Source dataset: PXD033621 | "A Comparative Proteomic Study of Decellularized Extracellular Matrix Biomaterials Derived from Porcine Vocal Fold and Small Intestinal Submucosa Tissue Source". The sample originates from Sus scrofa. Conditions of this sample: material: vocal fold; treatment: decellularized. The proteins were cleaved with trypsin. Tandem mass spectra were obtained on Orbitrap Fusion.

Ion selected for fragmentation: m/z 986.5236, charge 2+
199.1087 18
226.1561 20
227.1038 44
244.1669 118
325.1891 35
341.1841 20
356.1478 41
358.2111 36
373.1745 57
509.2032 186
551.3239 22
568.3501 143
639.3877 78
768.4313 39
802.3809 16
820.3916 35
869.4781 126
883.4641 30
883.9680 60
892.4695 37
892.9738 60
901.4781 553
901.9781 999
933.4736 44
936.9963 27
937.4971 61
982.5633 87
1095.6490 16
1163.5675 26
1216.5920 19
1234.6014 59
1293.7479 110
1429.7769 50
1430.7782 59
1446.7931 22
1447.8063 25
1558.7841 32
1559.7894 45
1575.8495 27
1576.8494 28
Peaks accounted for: 199.1087 internal-PT, 226.1561 y2-H2O, 227.1038 internal-PE, 244.1669 y2, 325.1891 internal-PLN, 341.1841 y3-NH3, 356.1478 internal-PEE, 358.2111 y3, 509.2032 internal-PEEH[+15.9949], 551.3239 y5-NH3, 568.3501 y5, 639.3877 y6, 768.4313 y7, 869.4781 y8, 892.4695 y16-H2O^2, 892.9738 y16-H2O^2+i, 901.4781 y16^2, 901.9781 y16^2+i, 936.9963 y17^2, 982.5633 y9, 1095.6490 y10, 1293.7479 y12, 1429.7769 y13-NH3, 1430.7782 y13-NH3+i, 1446.7931 y13, 1447.8063 y13+i, 1575.8495 y14, 1576.8494 y14+i
Best candidate: VAPEEH[+15.9949]PTLLTEAPLNPK
Probability: 70%
Competing matches: anything else 30%
Precursor neutral mass: 1971.033 Da